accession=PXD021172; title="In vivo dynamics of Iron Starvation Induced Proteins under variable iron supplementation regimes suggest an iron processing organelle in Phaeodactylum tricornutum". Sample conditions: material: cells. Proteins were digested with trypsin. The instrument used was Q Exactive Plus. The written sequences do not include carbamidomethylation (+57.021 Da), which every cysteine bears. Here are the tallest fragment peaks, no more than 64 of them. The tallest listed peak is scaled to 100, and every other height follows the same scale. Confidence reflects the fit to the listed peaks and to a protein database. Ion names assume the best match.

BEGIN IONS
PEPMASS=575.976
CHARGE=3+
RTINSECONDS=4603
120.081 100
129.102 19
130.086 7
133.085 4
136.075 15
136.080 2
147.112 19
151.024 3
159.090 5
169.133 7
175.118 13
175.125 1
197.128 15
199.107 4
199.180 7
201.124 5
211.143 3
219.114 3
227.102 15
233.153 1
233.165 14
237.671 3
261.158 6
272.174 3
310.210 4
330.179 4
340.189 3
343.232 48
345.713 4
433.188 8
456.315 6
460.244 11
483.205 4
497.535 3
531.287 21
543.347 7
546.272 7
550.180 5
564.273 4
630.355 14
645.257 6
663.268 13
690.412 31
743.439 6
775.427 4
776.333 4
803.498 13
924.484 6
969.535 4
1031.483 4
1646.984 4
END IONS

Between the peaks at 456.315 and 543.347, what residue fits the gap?
The gap amounts to 87.032; the matching residue is serine (S) at residue mass 87.032.

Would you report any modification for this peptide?
Yes, modified as follows: oxidation on M4.

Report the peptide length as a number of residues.
Residue count: 15.

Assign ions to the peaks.
120.081 [imm. F], 343.232 [y3], 690.412 [y6], 129.102 [y1-H2O], 147.112 [y1], 197.128 [int. PV], 233.165 [int. IF-CO], 803.498 [y7], 663.268 [b6], 543.347 [y5], 130.086 [y1-NH3], 169.133 [int. PV-CO], 456.315 [y4], 261.158 [int. IF], 645.257 [b6-H2O], 201.124 [int. SL], 345.713 [y6++], 310.210 [int. LPV], 211.143 [int. LP], 272.174 [y5++]

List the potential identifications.
IGSM[Oxidation]EEIFLFSLPVK [0.99]

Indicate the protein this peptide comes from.
Small ribosomal subunit protein uS5 (PTTT1_LOCUS50395, A0A8J9TYP1), residues 60 to 74.